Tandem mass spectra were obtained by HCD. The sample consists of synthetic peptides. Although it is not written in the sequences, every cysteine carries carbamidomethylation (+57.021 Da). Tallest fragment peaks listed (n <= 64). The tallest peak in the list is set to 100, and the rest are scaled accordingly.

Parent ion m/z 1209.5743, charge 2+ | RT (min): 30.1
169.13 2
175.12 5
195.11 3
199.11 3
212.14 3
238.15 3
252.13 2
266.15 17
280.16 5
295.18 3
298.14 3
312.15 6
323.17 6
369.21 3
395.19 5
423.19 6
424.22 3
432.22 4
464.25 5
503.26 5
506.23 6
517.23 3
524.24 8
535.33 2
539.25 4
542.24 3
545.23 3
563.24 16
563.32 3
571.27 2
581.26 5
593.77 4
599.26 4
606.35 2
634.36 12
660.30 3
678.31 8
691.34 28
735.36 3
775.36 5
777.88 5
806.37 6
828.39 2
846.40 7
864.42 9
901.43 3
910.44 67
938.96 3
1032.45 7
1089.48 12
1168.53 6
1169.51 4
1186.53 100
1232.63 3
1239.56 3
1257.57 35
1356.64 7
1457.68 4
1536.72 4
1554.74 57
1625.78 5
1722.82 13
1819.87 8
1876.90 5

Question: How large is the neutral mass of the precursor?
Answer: From (m/z − 1.00728) × 2 we get 2417.134 Da.

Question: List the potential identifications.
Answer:
1) EPVDTGPPAPTVAPGPEDSTAQER (prob. 99%)

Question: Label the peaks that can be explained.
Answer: 1186.53 (y(11)+); 910.44 (y(18)++); 1554.74 (y(15)+); 1257.57 (y(12)+); 691.34 (y(6)+); 266.15 (internal PPA); 1722.82 (y(17)+); 1089.48 (y(10)+); 864.42 (b(9)+); 1819.87 (y(18)+); 524.24 (b(5)-H2O+); 678.31 (b(7)-H2O+); 1356.64 (y(13)+); 846.40 (b(9)-H2O+); 1032.45 (y(9)+); 1168.53 (y(11)-H2O+); 323.17 (internal GPPA); 423.19 (b(4)-H2O+); 806.37 (y(7)+); 312.15 (internal PVD); 1876.90 (y(19)+); 777.88 (y(15)++); 581.26 (b(6)-H2O+); 175.12 (y(1)+); 1625.78 (y(16)+); 464.25 (internal PPAPT); 503.26 (y(4)+); 775.36 (b(8)-H2O+); 1169.51 (y(11)-NH3+); 1536.72 (y(15)-H2O+); 1457.68 (y(14)+); 432.22 (y(3)+); 599.26 (b(6)+); 1232.63 (b(13)+); 199.11 (a(2)+); 938.96 (y(19)++); 1239.56 (y(12)-H2O+); 542.24 (b(5)+); 563.32 (internal PPAPTV); 369.21 (internal APTV); 195.11 (internal PP); 901.43 (y(18)-H2O++); 252.13 (internal GPP); 571.27 (a(6)+)

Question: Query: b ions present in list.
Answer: b5, b6, b9 and b13.

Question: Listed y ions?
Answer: y1, y3, y4, y6, y7, y9, y10, y11, y12, y13, y14, y15, y16, y17, y18 and y19.

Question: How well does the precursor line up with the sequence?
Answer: Expected m/z 1209.5746; deviation -0.3 ppm.